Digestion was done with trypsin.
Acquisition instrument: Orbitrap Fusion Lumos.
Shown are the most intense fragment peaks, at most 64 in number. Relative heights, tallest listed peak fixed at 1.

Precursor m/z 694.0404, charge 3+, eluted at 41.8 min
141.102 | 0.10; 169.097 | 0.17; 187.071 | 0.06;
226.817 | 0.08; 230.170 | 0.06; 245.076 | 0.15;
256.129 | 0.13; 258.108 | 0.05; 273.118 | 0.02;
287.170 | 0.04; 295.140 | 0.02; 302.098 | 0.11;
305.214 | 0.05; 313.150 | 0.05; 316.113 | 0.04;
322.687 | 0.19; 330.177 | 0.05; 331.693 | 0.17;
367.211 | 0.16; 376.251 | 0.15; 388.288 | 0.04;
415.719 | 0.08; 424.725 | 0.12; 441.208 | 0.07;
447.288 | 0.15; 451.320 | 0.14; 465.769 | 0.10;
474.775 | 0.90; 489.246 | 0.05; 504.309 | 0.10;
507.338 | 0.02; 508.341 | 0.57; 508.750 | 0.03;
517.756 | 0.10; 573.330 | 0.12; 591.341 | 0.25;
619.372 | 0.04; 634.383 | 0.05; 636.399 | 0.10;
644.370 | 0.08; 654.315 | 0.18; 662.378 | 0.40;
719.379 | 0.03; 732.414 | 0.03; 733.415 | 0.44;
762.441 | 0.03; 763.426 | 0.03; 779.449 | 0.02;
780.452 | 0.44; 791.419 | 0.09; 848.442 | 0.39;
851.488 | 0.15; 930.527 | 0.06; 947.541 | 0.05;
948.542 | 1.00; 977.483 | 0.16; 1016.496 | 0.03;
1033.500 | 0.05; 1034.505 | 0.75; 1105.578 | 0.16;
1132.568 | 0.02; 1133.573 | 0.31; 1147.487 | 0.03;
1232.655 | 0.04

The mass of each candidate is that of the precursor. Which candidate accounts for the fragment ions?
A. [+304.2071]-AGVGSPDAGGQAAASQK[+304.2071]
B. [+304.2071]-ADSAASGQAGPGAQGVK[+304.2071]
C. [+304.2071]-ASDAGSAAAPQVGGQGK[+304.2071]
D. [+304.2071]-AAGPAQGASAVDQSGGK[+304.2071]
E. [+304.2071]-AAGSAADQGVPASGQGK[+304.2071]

E, i.e. [+304.2071]-AAGSAADQGVPASGQGK[+304.2071].

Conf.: very likely
Marked peaks: 451.320 (y1 +K[+304.2071]), 508.341 (y2 +G), 636.399 (y3 +Q), 780.452 (y5 +SG), 851.488 (y6 +A), 948.542 (y7 +P), 474.775 (y7^2+), 376.251 (b1 +[+304.2071]-A), 447.288 (b2 +A), 504.309 (b3 +G), 591.341 (b4 +S), 662.378 (b5 +A), 733.415 (b6 +A), 848.442 (b7 +D), 619.372 (y3-NH3), 762.441 (y5-H2O), 763.426 (y5-NH3), 930.527 (y7-H2O), 465.769 (y7-H2O^2+), 573.330 (b4-H2O), 644.370 (b5-H2O), 1016.496 (b9-NH3), 634.383 (a5), 141.102 (int PA-CO), 169.097 (int PA), 187.071 (int AD), 256.129 (int PAS), 258.108 (int AAD), 273.118 (int SGQ), 313.150 (int PASG), 441.208 (int PASGQ), 305.214 (cleaved tag)